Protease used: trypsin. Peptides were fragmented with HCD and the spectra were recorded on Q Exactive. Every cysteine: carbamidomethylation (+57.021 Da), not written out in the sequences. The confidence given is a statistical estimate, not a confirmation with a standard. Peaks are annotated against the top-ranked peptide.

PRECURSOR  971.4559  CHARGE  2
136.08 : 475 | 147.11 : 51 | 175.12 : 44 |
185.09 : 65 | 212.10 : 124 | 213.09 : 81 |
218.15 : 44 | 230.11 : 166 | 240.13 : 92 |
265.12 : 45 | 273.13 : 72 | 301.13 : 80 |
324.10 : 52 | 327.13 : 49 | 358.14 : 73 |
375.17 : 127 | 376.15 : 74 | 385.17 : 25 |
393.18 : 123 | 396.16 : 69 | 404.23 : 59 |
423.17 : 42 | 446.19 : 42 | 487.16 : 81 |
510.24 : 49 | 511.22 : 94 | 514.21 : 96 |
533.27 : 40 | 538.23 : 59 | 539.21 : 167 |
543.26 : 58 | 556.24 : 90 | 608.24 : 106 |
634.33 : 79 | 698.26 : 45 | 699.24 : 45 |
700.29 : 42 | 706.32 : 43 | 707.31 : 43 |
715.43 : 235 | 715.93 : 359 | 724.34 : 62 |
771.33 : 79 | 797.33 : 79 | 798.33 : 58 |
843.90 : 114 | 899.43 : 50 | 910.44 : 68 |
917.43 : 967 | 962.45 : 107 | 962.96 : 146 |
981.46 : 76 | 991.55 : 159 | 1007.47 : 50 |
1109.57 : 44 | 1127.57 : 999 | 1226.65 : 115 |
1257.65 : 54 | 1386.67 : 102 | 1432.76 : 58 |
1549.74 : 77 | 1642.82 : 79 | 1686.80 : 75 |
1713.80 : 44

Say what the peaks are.
147.11 (y1 +K), 218.15 (y2 +A), 404.23 (y3 +W), 533.27 (y4 +E), 634.33 (y5 +T), 917.43 (y8 +PGE), 1127.57 (y10 +PI), 1226.65 (y11 +V), 1386.67 (y12 +C), 1549.74 (y13 +Y), 230.11 (b2 +QT), 393.18 (b3 +Y), 556.24 (b4 +Y), 899.43 (y8-H2O), 1109.57 (y10-H2O), 212.10 (b2-H2O), 213.09 (b2-NH3), 375.17 (b3-H2O), 376.15 (b3-NH3), 538.23 (b4-H2O), 539.21 (b4-NH3), 698.26 (b5-H2O), 699.24 (b5-NH3), 797.33 (b6-H2O), 1007.47 (b8-H2O), 962.45 (precursor-H2O^2+), 265.12 (internal-TY), 324.10 (internal-YC), 327.13 (internal-YY), 385.17 (internal-PGET), 423.17 (internal-YCV), 487.16 (internal-YYC), 514.21 (internal-PGETE), 700.29 (internal-PGETEW), 136.08 (imm Y), 962.96 (precursor-H2O^2+ isotope)

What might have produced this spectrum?
QTYYCVPIPGETEWAK
Confidence: 0.99

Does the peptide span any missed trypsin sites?
No missed cleavages.

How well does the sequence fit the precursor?
We calculate m/z 971.4562, so the error is -0.3 ppm.

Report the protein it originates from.
Mini-chromosome maintenance complex-binding protein (NEMVEDRAFT_v1g160748, A7RN02), residues 124 to 139.

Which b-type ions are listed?
b2, b3 and b4.